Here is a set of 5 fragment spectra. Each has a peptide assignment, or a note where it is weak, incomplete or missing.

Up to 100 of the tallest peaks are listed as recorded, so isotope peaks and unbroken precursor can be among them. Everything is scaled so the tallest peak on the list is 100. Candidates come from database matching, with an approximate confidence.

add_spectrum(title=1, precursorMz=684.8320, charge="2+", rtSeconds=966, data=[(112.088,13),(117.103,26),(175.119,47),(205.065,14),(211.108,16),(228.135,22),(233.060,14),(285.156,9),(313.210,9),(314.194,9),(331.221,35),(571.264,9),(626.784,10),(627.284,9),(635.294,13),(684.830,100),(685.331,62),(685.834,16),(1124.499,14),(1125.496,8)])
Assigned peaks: 175.119 [y1 +R] | 331.221 [y2 +R] | 571.264 [y10(2+)] | 635.294 [y11(2+) +Q] | 228.135 [b2 +VQ] | 285.156 [b3 +G] | 313.210 [y2-H2O] | 314.194 [y2-NH3] | 1124.499 [y10-NH3] | 626.784 [y11-NH3(2+)] | 211.108 [b2-NH3] | 684.830 [precursor(2+)] | 112.088 [immonium R-NH3] | 627.284 [y11-NH3(2+) isotope] | 685.331 [precursor(2+) isotope] | 685.834 [precursor(2+) 2nd isotope] | 1125.496 [y10-NH3 isotope]
Suggested sequence: VQGSGETTYDRR
Match confidence: 0.90

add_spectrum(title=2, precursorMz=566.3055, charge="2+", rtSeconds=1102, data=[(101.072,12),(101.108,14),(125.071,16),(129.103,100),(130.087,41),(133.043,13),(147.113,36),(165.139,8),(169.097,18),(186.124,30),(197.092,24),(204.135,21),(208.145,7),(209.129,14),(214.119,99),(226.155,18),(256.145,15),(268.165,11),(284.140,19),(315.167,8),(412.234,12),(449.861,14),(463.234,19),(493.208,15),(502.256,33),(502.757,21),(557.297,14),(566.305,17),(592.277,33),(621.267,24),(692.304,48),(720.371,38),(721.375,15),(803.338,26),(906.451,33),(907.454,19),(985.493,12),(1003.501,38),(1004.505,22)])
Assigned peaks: 147.113 [y1 +K] | 463.234 [y4 +C[Carbamidomethyl]GV] | 592.277 [y5 +E] | 720.371 [y6 +K] | 906.451 [y7 +W] | 1003.501 [y8 +P] | 502.256 [y8(2+)] | 226.155 [b2 +KP] | 412.234 [b3 +W] | 985.493 [b8] | 129.103 [y1-H2O] | 130.087 [y1-NH3] | 208.145 [b2-H2O] | 209.129 [b2-NH3] | 101.108 [a1] | 557.297 [precursor-H2O(2+)] | 566.305 [precursor(2+)] | 256.145 [int PW-CO] | 284.140 [int PW] | 133.043 [immonium C(cam)] | 502.757 [y8(2+) isotope] | 721.375 [y6 isotope] | 907.454 [y7 isotope] | 1004.505 [y8 isotope]
Suggested sequence: KPWKEC[Carbamidomethyl]GVK
Match confidence: 0.99

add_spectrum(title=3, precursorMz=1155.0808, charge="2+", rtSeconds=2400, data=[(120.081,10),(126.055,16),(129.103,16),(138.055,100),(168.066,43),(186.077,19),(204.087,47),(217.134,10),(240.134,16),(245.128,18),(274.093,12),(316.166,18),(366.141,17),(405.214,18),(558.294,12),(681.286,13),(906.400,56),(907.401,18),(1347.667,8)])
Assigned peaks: 681.286 [y6] | 906.400 [y8 +PQ] | 1347.667 [y12] | 405.214 [b3 +EKF] | 129.103 [y1-H2O] | 240.134 [b2-H2O] | 316.166 [int PFA] | 558.294 [int PFALE] | 120.081 [immonium F] | 907.401 [y8 isotope]
Suggested sequence: EKFPFALEVQTLPQTC[Carbamidomethyl]EGSK
Match confidence: 0.60
Could also be: none of these (0.40)

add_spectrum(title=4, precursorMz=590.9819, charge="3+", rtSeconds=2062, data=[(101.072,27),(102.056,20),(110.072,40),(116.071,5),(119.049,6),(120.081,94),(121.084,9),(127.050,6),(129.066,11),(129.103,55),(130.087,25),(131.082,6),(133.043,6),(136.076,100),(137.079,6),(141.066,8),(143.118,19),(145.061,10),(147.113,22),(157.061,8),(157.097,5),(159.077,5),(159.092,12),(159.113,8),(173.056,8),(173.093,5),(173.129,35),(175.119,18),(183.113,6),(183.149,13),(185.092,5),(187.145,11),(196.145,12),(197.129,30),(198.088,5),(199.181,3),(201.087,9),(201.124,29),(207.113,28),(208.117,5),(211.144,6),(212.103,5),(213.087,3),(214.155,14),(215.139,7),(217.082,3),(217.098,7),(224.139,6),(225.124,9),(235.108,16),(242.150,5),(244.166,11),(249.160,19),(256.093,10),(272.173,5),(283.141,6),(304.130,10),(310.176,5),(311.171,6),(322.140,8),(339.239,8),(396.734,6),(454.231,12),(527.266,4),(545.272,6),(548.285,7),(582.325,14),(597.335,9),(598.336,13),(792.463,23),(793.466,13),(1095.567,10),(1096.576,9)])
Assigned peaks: 147.113 [y1 +K] | 310.176 [y2 +Y] | 454.231 [y4 +GS] | 582.325 [y5 +K] | 792.463 [y7 +PI] | 396.734 [y7(2+)] | 1095.567 [y10 +SSE] | 548.285 [y10(2+)] | 242.150 [b2 +QL] | 129.103 [y1-H2O] | 130.087 [y1-NH3] | 224.139 [b2-H2O] | 225.124 [b2-NH3] | 311.171 [b3-H2O] | 545.272 [b5-H2O] | 101.072 [a1] | 214.155 [a2] | 304.130 [int SFS-H2O] | 322.140 [int SFS] | 339.239 [int PIK] | 102.056 [immonium E] | 120.081 [immonium F] | 136.076 [immonium Y] | 121.084 [immonium F isotope] | 137.079 [immonium Y isotope] | 793.466 [y7 isotope] | 1096.576 [y10 isotope]
Suggested sequence: QLSFSLSSEPIKGSYK
Match confidence: 0.90

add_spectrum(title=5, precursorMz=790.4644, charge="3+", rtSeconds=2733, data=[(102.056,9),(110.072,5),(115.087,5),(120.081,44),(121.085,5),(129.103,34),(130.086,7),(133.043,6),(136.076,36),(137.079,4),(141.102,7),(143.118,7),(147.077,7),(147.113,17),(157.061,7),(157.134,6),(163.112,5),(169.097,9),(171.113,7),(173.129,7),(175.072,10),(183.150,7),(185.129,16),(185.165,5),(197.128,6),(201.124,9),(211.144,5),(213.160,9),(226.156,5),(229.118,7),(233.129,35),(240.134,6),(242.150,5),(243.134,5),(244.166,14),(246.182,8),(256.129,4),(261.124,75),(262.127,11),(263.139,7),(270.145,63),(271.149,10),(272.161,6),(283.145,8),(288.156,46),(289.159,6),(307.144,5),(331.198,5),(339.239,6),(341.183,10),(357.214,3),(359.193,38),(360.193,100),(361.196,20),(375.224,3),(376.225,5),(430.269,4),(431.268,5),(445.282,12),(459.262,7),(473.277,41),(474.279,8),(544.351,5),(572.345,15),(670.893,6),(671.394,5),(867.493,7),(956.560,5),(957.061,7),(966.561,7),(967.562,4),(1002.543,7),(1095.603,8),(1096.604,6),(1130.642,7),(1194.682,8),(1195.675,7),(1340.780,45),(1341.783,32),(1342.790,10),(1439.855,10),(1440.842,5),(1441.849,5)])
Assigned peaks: 147.113 [y1 +K] | 246.182 [y2 +V] | 375.224 [y3 +E] | 1002.543 [y9] | 1130.642 [y10 +K] | 1340.780 [y12 +PL] | 670.893 [y12(2+)] | 1439.855 [y13 +V] | 956.560 [y17(2+)] | 175.072 [b2 +SS] | 288.156 [b3 +L] | 359.193 [b4 +A] | 129.103 [y1-H2O] | 130.086 [y1-NH3] | 357.214 [y3-H2O] | 157.061 [b2-H2O] | 270.145 [b3-H2O] | 341.183 [b4-H2O] | 147.077 [a2] | 331.198 [a4] | 272.161 [int SLA] | 339.239 [int PLK] | 360.193 [int VPY] | 376.225 [int YVI] | 459.262 [int VPYV] | 473.277 [int PYVI] | 572.345 [int PYVIV] | 102.056 [immonium E] | 136.076 [immonium Y] | 137.079 [immonium Y isotope] | 271.149 [b3-H2O isotope] | 289.159 [b3 isotope] | 361.196 [int VPY isotope] | 474.279 [int PYVI isotope] | 671.394 [y12(2+) isotope] | 957.061 [y17(2+) isotope] | 1341.783 [y12 isotope] | 1342.790 [y12 2nd isotope]
Suggested sequence: SSLAVPYVIVPLKTGLQEVEVK
Match confidence: 0.99

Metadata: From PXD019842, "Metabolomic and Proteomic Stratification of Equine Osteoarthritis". The sample was taken from Equus caballus. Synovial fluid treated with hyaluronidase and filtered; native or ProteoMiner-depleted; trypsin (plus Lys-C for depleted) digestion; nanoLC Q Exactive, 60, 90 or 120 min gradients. Protease used: trypsin. Instrument used: Q Exactive.